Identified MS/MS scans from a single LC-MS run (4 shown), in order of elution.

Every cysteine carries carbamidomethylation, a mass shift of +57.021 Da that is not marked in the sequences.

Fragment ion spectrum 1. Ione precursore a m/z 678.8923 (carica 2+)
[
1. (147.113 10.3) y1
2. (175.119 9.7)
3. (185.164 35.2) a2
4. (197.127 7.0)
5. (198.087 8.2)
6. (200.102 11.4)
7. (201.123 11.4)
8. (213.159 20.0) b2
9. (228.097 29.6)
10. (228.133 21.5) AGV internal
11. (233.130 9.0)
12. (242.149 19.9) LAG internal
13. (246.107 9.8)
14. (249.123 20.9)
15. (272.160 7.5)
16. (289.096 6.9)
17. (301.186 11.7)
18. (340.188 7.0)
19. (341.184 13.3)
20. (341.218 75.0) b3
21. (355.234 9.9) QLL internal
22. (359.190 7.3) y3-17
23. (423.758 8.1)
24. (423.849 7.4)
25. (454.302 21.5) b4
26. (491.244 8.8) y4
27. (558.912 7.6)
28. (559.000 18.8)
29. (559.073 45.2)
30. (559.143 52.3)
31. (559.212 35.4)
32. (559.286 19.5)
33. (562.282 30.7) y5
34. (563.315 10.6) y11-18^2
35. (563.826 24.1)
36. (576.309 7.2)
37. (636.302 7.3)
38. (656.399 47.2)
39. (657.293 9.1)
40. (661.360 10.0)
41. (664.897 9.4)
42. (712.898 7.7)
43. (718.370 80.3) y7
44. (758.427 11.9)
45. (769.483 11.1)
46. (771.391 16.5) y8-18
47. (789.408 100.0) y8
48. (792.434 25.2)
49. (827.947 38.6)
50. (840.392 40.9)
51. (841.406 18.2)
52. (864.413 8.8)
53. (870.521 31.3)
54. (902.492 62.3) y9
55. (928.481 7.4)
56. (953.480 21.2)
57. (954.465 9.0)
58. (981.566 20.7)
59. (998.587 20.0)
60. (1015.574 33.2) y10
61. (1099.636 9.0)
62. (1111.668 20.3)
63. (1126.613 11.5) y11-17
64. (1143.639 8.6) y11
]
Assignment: IVQLLAGVADQTK at M+1 - 0.90

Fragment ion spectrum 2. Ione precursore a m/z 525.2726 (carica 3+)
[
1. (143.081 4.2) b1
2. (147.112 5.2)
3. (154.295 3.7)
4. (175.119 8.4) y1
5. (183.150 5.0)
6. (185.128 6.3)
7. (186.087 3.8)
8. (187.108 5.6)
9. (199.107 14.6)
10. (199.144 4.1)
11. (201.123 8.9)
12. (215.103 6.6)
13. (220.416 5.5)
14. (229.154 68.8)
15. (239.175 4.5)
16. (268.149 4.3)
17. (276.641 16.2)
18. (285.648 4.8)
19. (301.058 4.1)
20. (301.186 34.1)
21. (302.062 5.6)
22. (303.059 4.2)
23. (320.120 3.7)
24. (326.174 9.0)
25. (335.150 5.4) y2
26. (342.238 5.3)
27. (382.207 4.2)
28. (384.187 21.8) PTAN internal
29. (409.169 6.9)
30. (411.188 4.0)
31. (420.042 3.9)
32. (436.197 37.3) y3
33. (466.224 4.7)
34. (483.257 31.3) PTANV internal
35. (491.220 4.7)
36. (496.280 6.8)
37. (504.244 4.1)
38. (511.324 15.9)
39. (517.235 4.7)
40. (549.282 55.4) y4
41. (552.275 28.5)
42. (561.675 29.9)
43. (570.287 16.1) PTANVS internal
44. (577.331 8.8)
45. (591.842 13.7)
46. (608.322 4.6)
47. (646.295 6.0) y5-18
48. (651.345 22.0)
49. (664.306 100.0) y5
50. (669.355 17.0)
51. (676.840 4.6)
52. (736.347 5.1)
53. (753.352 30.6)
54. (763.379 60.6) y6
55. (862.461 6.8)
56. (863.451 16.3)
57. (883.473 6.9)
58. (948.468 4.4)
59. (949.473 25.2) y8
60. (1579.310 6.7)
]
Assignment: (+43.01)-VPTANVSVVDLTCR - 0.99

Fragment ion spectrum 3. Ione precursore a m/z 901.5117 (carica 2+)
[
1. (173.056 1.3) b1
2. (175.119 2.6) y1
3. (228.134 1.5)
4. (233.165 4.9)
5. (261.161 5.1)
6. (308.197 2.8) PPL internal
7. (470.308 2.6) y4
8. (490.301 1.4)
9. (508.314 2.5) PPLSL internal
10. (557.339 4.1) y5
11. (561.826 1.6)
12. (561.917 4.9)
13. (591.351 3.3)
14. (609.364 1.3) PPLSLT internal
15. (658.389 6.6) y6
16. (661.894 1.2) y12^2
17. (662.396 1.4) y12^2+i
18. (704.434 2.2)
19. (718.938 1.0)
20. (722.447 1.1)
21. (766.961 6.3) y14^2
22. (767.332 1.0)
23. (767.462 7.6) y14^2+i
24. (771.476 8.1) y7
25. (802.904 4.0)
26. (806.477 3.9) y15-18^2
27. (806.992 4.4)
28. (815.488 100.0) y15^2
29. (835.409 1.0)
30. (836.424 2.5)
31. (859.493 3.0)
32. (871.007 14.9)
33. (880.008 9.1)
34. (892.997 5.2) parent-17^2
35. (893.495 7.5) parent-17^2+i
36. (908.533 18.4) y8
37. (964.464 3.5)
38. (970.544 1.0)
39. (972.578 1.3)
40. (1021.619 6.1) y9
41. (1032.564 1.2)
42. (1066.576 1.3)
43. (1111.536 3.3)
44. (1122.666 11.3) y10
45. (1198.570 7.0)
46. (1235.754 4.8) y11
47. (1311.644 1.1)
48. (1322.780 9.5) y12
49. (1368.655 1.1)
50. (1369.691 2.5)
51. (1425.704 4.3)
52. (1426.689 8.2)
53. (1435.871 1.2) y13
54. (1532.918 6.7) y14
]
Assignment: (+43.01)-EPPLSLTIHLTSPVVR - 0.99

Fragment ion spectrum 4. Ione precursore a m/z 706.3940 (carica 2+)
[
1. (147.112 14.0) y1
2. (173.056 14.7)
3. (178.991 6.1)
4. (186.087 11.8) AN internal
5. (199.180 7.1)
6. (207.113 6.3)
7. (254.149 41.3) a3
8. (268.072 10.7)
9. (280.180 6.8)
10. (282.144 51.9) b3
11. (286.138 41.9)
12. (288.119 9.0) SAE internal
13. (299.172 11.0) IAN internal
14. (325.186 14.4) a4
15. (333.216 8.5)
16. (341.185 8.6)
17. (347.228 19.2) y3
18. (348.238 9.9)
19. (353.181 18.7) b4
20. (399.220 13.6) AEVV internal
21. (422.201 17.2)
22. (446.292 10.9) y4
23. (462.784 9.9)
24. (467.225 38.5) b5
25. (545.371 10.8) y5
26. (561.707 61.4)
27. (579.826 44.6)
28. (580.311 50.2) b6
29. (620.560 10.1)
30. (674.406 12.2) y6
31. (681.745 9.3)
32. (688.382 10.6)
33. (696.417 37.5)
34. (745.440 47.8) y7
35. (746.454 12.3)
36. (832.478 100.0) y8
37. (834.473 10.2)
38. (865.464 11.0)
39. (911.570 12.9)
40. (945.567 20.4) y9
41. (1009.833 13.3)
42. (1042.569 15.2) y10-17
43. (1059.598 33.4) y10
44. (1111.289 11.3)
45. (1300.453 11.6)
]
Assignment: (-17.03)-QGIANLSAEVVSLK - 0.99

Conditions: The sample derives from Homo sapiens. The enzyme used for digestion was trypsin. Fragmentation method: HCD.